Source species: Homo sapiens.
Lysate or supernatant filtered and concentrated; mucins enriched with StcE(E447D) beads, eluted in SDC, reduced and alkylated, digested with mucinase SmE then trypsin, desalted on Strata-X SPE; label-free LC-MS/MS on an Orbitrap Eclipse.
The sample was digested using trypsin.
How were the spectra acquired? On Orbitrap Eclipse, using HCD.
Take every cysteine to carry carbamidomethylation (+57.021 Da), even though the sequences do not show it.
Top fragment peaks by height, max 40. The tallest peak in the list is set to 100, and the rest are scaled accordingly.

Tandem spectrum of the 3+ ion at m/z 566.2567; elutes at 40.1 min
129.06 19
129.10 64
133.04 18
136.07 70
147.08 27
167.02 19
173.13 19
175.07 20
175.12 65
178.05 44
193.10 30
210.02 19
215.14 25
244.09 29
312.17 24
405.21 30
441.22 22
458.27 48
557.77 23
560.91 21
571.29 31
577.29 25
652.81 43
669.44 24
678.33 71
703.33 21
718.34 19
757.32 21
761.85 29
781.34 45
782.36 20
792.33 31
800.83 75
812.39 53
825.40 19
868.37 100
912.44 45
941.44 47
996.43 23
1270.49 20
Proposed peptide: SSSMYSLEGNTVEHR
Assignment confidence: 99%
Mods: none
Formula: C69H109N21O27S
Theoretical neutral mass: 1695.7522 Da
Precursor mass error: -2.3 ppm
Bonds covered: 9 of 14
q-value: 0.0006
Organism: Homo sapiens
Order not fixed by the main ion series: S6-L7, G9-V12
Fragment matches:
y1 175.12
y2 312.17
y3 441.22
y7 812.39
y8 941.44
y10++ 571.29
y11++ 652.81
y12++ 718.34
y13++ 761.85
b2 175.07
b3-H2O 244.09
a2 147.08
immonium Y 136.07